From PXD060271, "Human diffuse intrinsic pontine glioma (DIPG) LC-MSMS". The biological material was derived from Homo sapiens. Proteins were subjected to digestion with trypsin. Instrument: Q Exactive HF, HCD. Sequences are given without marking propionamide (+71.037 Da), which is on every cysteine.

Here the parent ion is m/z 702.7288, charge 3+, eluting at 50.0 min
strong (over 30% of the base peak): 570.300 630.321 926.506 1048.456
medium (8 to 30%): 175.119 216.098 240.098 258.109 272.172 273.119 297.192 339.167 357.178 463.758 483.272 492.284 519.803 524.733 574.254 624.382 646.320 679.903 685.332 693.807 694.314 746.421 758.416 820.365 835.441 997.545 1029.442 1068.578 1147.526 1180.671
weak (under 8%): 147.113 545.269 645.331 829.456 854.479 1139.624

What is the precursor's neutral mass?
Result 2105.165 Da; calc: (m/z − 1.00728) × 3.

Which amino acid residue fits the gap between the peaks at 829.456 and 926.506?
Observed 97.050, residue mass 97.053, matched to proline (P).

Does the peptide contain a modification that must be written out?
None to report.

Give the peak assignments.
y1 = 147.113 | y8 = 630.321 | y9 = 758.416 | y10 = 829.456 | y11 = 926.506 | y11^2+ = 463.758 | y12 = 997.545 | y13 = 1068.578 | y14 = 1139.624 | y18^2+ = 746.421 | b2 = 216.098 | b3 = 273.119 | b9 = 854.479 | b11^2+ = 519.803 | b13 = 1180.671 | internal-KPA = 297.192

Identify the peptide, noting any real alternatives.
1. TNGLTKPAALAAAPAKPGGAGGSK	99%

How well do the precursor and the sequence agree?
The deviation from the calculated m/z of 702.7270 is +2.5 ppm.

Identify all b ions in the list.
b2, b3, b9, b11 and b13.

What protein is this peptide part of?
Cullin-4A (CUL4A, Q13619), residues 18 to 41.